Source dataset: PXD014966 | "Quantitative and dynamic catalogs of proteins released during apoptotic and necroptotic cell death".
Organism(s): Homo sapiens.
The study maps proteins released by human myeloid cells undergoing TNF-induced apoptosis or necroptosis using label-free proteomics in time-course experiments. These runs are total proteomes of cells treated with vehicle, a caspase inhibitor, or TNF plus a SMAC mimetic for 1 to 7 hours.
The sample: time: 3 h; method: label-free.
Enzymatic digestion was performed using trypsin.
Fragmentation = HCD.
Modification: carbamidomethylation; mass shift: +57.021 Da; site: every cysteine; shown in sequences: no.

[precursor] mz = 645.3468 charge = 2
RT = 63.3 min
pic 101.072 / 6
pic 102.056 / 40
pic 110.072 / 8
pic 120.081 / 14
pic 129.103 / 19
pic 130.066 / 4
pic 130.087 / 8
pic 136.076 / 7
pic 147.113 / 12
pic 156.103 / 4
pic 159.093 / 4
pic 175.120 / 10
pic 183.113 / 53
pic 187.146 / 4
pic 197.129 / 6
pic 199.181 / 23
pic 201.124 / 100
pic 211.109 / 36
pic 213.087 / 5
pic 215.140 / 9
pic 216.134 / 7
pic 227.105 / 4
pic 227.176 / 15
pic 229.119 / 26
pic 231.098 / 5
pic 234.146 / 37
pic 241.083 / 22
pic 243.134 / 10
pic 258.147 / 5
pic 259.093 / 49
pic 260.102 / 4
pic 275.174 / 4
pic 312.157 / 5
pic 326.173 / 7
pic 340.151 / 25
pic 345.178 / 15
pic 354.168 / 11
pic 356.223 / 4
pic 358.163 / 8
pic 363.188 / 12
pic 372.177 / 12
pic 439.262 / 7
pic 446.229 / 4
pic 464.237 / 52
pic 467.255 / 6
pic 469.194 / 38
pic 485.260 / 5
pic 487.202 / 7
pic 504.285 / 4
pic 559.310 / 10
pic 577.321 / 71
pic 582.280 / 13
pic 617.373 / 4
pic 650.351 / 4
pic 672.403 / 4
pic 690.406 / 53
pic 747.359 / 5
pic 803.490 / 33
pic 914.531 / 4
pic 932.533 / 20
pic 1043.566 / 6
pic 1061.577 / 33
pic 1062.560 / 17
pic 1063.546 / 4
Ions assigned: 147.113: y_1 +K, 234.146: y_2 +S, 363.188: y_3 +E, 464.237: y_4 +T, 577.321: y_5 +L, 690.406: y_6 +I, 803.490: y_7 +L, 932.533: y_8 +E, 1061.577: y_9 +E, 229.119: b_2 +EV, 358.163: b_3 +E, 487.202: b_4 +E, 129.103: y_1-H2O, 130.087: y_1-NH3, 216.134: y_2-H2O, 345.178: y_3-H2O, 446.229: y_4-H2O, 559.310: y_5-H2O, 1043.566: y_9-H2O, 211.109: b_2-H2O, 340.151: b_3-H2O, 469.194: b_4-H2O, 582.280: b_5-H2O, 102.056: a_1, 201.124: a_2, 187.146: LT-CO internal, 197.129: LT-H2O internal, 199.181: LI-CO internal, 213.087: TE-H2O internal, 215.140: LT internal, 227.176: LI internal, 231.098: TE internal, 241.083: EE-H2O internal, 243.134: EL internal, 259.093: EE internal, 354.168: EEL-H2O internal, 372.177: EEL internal, 485.260: EELI internal
Leading candidate: EVEELILTESK (firm)
Mods: none
Monoisotopic mass: 1288.6762 Da
Matched intensity: 81%
Bonds covered: 9 of 10
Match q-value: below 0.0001
Measured neutral mass: 1288.679 Da